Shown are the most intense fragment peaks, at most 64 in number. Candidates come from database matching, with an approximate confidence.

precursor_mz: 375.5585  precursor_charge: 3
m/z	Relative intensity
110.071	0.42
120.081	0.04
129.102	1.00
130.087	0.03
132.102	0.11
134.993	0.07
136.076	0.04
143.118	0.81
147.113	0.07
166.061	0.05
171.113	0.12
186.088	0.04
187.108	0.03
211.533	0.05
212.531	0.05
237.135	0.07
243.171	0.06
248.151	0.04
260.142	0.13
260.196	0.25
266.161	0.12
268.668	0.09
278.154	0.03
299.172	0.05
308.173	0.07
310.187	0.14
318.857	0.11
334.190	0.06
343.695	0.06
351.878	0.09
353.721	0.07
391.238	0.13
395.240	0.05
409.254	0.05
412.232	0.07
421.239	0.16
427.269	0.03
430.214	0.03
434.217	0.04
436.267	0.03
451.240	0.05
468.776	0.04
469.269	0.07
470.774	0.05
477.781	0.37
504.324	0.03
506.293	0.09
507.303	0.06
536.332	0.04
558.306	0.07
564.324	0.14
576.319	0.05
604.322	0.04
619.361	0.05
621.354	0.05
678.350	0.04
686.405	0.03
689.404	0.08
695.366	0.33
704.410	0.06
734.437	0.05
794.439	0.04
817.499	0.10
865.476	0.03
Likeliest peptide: AVHKANIMKL [confident]
PTMs: none; Elemental formula: C50H89N15O12S; Precursor mass error: +0.1 ppm; Explained intensity: 53%; Bonds covered: 9 of 9; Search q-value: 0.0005; Neutral mass: 1123.654 Da; Order not shown by the fragments: none
Ion assignments:
110.071 → immonium H
132.102 → y1
143.118 → a2
171.113 → b2
186.088 → int. AN
237.135 → int. VH
243.171 → y2-NH3
260.142 → int. MK
260.196 → y2
266.161 → int. HK
299.172 → int. ANI
308.173 → b3
318.857 → y8+++
351.878 → y9+++
391.238 → y3
409.254 → y7++
427.269 → int. KANI
430.214 → int. ANIM
436.267 → b4
451.240 → int. HKAN
469.269 → y8-NH3++
477.781 → y8++
504.324 → y4
507.303 → b5
604.322 → b6-NH3
621.354 → b6
689.404 → y6
734.437 → b7
817.499 → y7
865.476 → b8

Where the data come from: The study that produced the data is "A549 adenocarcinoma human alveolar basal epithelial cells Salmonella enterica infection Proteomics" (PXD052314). Species listed for the study: Escherichia coli and Homo sapiens. The sample: strain: A549; material: cells. Prep note: protease digestion skipped. MS2 spectra: HCD, acquired on Orbitrap Exploris 480.